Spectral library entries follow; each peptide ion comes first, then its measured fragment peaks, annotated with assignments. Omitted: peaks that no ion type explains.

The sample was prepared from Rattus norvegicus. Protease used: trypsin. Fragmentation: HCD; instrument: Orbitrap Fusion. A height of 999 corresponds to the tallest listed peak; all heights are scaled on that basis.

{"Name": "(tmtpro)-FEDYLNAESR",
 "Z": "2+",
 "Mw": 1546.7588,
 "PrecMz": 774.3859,
 "peakList": [[120.081, 34, "imm F"], [136.076, 128, "imm Y"], [158.092, 140, "y1-17"], [175.119, 307, "y1"], [186.087, 39, "NA internal"], [228.134, 46, "LN internal"], [244.140, 29, "y2-18"], [245.124, 150, "y2-17"], [262.151, 738, "y2"], [277.155, 38, "YL internal"], [279.097, 30, "DY internal"], [305.214, 74, "tag ion"], [315.130, 32, "NAE internal"], [374.167, 37, "y3-17"], [391.195, 56, "y3"], [408.140, 60, "EDY internal"], [424.288, 118, "a1"], [452.282, 143, "b1"], [462.231, 111, "y4"], [559.246, 101, "y5-17"], [576.273, 56, "y5"], [581.325, 85, "b2"], [689.357, 73, "y6"], [696.352, 442, "b3"], [765.878, 32, "p-17^2"], [831.421, 55, "a4"], [834.410, 33, "y7-18"], [835.394, 36, "y7-17"], [852.420, 999, "y7"], [859.415, 311, "b4"], [950.421, 45, "y8-17"], [967.447, 219, "y8"], [972.499, 123, "b5"], [1086.542, 75, "b6"], [1096.488, 115, "y9"], [1286.617, 31, "b8"]]}
Est. probability: 99%

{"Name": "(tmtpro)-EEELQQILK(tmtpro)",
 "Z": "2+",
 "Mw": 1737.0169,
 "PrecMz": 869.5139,
 "peakList": [[305.214, 755, "tag ion"], [434.257, 285, "b1"], [451.320, 972, "y1"], [563.299, 217, "b2"], [564.404, 457, "y2"], [588.367, 999, "y7^2"], [677.487, 262, "y3"], [692.341, 327, "b3"], [805.425, 327, "b4"], [805.547, 132, "y4"], [933.484, 316, "b5"], [1061.542, 408, "b6"], [1174.626, 304, "b7"], [1287.713, 133, "b8"]]}
Est. probability: 99%

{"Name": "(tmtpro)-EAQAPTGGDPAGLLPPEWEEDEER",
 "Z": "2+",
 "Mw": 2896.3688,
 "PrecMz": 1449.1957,
 "peakList": [[175.119, 103, "y1"], [304.162, 82, "y2"], [305.214, 122, "tag ion"], [406.262, 141, "a1"], [428.177, 151, "PTGGD internal"], [433.204, 183, "y3"], [434.257, 377, "b1"], [505.294, 383, "b2"], [548.231, 95, "y4"], [605.358, 138, "a3"], [633.352, 999, "b3"], [676.394, 159, "a4"], [677.273, 96, "y5"], [704.389, 701, "b4"], [902.490, 85, "b6"], [959.509, 86, "b7"], [992.394, 166, "y7"], [1131.559, 366, "b9"], [1315.540, 715, "y10"], [1766.819, 167, "y15"]]}
Est. probability: 99%

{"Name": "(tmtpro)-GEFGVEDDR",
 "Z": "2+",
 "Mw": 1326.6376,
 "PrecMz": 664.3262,
 "peakList": [[120.081, 39, "imm F"], [157.108, 27, "y1-18"], [158.092, 112, "y1-17"], [175.119, 650, "y1"], [273.119, 95, "y2-17"], [290.145, 999, "y2"], [305.214, 160, "tag ion"], [362.235, 52, "b1"], [388.146, 33, "y3-17"], [405.172, 144, "y3"], [463.283, 36, "a2"], [491.277, 133, "b2"], [638.345, 72, "b3"], [690.303, 50, "y6"], [695.367, 157, "b4"], [766.441, 52, "a5"], [794.434, 77, "b5"], [837.372, 104, "y7"], [923.476, 30, "b6"], [1038.504, 95, "b7"]]}
Est. probability: 99%

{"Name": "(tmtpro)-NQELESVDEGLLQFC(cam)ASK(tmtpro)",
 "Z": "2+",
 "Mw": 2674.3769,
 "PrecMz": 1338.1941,
 "peakList": [[120.081, 55, "imm F"], [245.076, 56, "DE internal"], [302.098, 55, "DEG internal"], [305.214, 502, "tag ion"], [391.262, 103, "a1"], [419.257, 636, "b1"], [451.319, 986, "y1"], [519.320, 135, "a2"], [538.351, 725, "y2"], [547.315, 384, "b2"], [609.388, 507, "y3"], [648.363, 179, "a3"], [676.358, 999, "b3"], [761.447, 155, "a4"], [769.419, 581, "y4"], [789.442, 545, "b4"], [890.490, 135, "a5"], [901.460, 71, "b5-17"], [916.487, 535, "y5"], [918.484, 749, "b5"], [977.521, 67, "a6"], [987.504, 179, "b6-18"], [1005.516, 355, "b6"], [1026.532, 60, "y6-18"], [1027.520, 109, "y6-17"], [1044.546, 352, "y6"], [1076.587, 74, "a7"], [1086.573, 167, "b7-18"], [1104.584, 146, "b7"], [1157.629, 250, "y7"], [1219.612, 335, "b8"], [1327.736, 88, "y9"], [1348.656, 165, "b9"], [1405.674, 133, "b10"], [1456.778, 62, "y10"], [1518.758, 128, "b11"], [1571.802, 81, "y11"], [1631.843, 60, "b12"], [1757.898, 56, "y13"]]}
Est. probability: 99%